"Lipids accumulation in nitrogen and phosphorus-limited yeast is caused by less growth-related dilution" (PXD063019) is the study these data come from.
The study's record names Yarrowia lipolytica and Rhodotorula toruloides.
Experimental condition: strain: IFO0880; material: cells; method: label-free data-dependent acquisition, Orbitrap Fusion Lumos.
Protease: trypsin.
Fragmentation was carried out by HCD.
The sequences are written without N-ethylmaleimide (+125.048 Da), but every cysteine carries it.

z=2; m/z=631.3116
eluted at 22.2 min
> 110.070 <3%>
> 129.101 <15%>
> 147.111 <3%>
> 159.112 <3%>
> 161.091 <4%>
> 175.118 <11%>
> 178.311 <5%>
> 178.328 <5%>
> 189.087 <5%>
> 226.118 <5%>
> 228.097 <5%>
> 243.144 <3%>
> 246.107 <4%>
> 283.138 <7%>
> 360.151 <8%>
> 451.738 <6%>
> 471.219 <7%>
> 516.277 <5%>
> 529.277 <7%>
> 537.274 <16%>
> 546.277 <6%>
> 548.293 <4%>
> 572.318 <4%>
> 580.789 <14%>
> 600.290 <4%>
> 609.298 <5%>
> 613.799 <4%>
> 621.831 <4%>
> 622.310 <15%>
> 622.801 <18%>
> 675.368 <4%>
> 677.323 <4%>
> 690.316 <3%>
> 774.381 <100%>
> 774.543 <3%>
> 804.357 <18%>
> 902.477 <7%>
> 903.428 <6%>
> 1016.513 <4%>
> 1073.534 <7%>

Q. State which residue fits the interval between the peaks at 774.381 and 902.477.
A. Measured gap 128.096 versus residue mass 128.095: a match to lysine (K).

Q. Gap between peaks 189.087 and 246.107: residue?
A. The spacing comes out at 57.020. That corresponds to glycine (G), residue mass 57.021.

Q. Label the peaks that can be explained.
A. y1 (175.12), y4 (548.29), y5 (677.32), y6 (774.38), y7 (902.48), y7^2 (451.74), y8 (1016.51), y9 (1073.53), y9^2 (537.27), y10^2 (580.79), b2 (189.09), b3 (246.11), b4 (360.15), b3-H2O (228.10), b5-NH3 (471.22), a2 (161.09), parent-H2O^2 (622.31), parent-NH3^2 (622.80), NK internal (243.14)

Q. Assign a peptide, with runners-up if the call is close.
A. TSGNKPELMER
Probability correct: 99%

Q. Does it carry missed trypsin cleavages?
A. The peptide contains none.

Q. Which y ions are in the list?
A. y1, y4, y5, y6, y7, y8, y9 and y10.

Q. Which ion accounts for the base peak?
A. m/z 774.381, ion y6, the last 6 residues (PELMER), charge 1+.